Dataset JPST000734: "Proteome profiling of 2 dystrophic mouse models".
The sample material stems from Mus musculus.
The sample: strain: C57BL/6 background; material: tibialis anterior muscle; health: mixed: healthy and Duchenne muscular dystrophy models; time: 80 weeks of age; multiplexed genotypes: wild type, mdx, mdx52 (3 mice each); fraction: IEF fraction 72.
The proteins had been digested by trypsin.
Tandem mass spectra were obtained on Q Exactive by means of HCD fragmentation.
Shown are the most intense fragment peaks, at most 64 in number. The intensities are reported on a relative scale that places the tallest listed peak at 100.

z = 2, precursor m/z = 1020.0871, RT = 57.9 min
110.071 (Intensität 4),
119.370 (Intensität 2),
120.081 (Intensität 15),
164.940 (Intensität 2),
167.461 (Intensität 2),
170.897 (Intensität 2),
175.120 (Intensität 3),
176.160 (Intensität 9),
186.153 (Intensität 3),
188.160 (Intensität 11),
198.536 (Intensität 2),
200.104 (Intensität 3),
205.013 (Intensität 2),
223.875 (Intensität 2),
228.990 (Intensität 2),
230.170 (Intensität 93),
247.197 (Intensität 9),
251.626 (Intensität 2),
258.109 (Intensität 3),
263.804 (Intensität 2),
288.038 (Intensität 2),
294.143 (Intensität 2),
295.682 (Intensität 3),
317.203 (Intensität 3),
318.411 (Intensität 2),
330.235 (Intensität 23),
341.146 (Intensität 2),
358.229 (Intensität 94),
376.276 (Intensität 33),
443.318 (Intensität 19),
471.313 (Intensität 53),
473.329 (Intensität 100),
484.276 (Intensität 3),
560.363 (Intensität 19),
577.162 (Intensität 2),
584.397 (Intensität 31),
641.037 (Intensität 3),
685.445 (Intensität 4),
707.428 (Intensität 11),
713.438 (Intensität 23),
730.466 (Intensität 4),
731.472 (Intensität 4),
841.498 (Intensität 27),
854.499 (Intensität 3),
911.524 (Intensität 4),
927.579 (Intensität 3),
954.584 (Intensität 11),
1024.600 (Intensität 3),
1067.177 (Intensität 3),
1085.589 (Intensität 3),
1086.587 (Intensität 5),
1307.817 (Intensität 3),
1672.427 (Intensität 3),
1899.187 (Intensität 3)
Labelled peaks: 376.276 -> y1 +K[TMT6plex] | 473.329 -> y2 +P | 560.363 -> y3 +S | 707.428 -> y4 +F | 854.499 -> y5 +F | 911.524 -> y6 +G | 1085.589 -> y8 +SS | 358.229 -> b1 +[TMT6plex]-Q | 471.313 -> b2 +I | 584.397 -> b3 +I | 713.438 -> b4 +E | 841.498 -> b5 +Q | 954.584 -> b6 +L | 330.235 -> a1 | 443.318 -> a2 | 685.445 -> a4 | 258.109 -> internal EQ | 484.276 -> internal IIEQ | 120.081 -> imm. F | 230.170 -> intact tag
Proposed sequence: [TMT6plex]-QIIEQLSSGFFSPK[TMT6plex] (near certain)
Modifications: a TMT 6/10/11-plex tag on the N-terminus and a TMT 6/10/11-plex tag on K14; Molecular formula: C89[13C]8H153N19[15N]2O26; Mass error: +4.5 ppm; Bond coverage: 12 of 13; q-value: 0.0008; Neutral mass: 2038.160 Da; Residues the ladder does not order: none